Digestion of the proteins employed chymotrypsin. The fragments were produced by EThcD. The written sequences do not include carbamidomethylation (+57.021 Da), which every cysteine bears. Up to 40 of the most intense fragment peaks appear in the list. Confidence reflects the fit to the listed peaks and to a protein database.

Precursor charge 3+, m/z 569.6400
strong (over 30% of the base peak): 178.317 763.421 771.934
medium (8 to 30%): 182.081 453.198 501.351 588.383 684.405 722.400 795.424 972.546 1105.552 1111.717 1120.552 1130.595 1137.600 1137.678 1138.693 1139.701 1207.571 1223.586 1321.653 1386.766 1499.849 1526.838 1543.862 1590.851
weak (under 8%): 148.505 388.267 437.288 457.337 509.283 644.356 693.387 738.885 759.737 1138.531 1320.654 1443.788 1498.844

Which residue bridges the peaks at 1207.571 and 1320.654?
Observed 113.083, residue mass 113.084, matched to leucine or isoleucine (L/I).

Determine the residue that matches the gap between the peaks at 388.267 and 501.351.
The gap is 113.084, which matches leucine or isoleucine (L/I), residue mass 113.084.

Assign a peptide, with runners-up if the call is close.
TLRISRVEAEDVGVY
Probability: 99%
Other possibilities: nothing close

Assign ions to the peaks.
182.081 y1, 1223.586 y11, 1207.571 z11, 1320.654 z12, 738.885 z13^2, 795.424 z14^2, 763.421 b14^2, 388.267 c3, 501.351 c4, 588.383 c5, 644.356 c11^2, 1386.766 c12, 1443.788 c13, 722.400 c13^2, 771.934 c14^2, 1590.851 z14+H, 1321.653 z12 isotope